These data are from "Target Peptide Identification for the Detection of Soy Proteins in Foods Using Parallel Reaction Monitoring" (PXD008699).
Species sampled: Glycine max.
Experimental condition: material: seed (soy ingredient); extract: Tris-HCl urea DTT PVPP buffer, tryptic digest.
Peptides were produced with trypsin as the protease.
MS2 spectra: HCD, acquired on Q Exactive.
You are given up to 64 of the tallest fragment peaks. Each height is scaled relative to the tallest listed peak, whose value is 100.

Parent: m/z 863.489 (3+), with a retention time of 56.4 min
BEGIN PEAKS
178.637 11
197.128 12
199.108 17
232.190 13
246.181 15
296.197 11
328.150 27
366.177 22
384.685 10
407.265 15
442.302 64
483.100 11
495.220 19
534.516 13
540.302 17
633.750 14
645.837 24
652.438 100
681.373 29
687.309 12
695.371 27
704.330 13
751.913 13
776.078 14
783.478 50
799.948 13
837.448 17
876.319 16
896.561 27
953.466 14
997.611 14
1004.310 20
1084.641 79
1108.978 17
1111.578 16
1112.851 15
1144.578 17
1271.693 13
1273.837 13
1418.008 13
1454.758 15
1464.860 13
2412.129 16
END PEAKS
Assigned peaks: 197.128 = internal-PV, 199.108 = internal-PT, 246.181 = y2, 296.197 = internal-PVV, 328.150 = internal-PTE, 366.177 = b3, 407.265 = internal-PLPV, 442.302 = y4, 495.220 = b4, 540.302 = internal-PTEVI, 645.837 = b12(2+), 652.438 = y6, 695.371 = b13(2+), 704.330 = b7-18, 751.913 = b14(2+), 783.478 = y7, 837.448 = b16-17(2+), 896.561 = y8, 997.611 = y9, 1084.641 = y10
Assignment: DLHEGGIKLPTEVISTIMPLPVVK as its M+2 isotope - 90%
Modifications: none | Formula: C118H200N28O34S | Calculated monoisotopic mass: 2585.4502 Da | Share of listed intensity explained: 63% | Bond coverage: 11 of 23 | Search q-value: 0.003 | Precursor neutral mass: 2587.445 Da (M+2 peak) | Order taken from the database: D1-H3, G5-E12, P19-L20, P21-V22, V23-K24